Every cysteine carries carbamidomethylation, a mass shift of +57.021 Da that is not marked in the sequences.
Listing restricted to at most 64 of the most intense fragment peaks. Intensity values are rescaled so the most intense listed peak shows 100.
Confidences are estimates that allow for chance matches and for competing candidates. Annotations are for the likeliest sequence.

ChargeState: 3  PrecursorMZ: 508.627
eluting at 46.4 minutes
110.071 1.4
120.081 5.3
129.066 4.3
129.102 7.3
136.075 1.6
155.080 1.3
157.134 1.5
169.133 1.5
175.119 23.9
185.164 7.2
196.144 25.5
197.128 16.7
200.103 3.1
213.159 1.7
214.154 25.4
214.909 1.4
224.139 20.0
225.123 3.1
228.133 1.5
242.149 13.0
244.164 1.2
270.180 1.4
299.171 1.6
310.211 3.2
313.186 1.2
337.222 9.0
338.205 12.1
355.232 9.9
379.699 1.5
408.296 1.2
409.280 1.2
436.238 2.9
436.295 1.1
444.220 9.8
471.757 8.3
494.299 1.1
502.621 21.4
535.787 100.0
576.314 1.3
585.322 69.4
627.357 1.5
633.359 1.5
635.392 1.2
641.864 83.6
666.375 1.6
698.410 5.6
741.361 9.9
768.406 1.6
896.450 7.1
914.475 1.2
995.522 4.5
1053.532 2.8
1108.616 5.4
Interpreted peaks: int. GA = 129.066 | int. PG = 155.080 | y_1 = 175.119 | int. LV-28 = 185.164 | int. GAA = 200.103 | int. LV = 213.159 | a_2 = 214.154 | b_2-18 = 224.139 | b_2-17 = 225.123 | int. VGA = 228.133 | b_2 = 242.149 | int. LVG = 270.180 | int. VGAA = 299.171 | int. GAAI = 313.186 | b_3-18 = 337.222 | b_3-17 = 338.205 | b_3 = 355.232 | y_7^2 = 379.699 | y_8^2 = 436.238 | b_4-18 = 436.295 | y_4 = 444.220 | y_9^2 = 471.757 | b_5-17 = 494.299 | p-18^3 = 502.621 | y_11^2 = 535.787 | y_12-18^2 = 576.314 | y_12^2 = 585.322 | b_7-18 = 635.392 | y_13^2 = 641.864 | b_14-18^2 = 666.375 | y_14^2 = 698.410 | y_7-17 = 741.361 | y_11-17 = 1053.532
Call: QLLVGAAIGTRPGDR, very strong
Mods: none | Formula: C65H114N22O20 | Theoretical neutral mass: 1522.8580 Da | Bonds covered: 9 of 14 | Protein: Inosine-5'-monophosphate dehydrogenase (A0A7M7T9R4) | Species: Nasonia vitripennis | Order not fixed by the main ion series: G5-A6, G9-R11, P12-D14

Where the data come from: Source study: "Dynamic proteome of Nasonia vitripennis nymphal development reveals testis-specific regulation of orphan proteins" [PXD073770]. The sample was obtained from Nasonia vitripennis. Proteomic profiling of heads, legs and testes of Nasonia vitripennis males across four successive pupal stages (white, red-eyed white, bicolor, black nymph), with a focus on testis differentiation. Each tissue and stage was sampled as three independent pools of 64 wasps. The sample was digested using trypsin. The spectra were recorded on Q Exactive HF.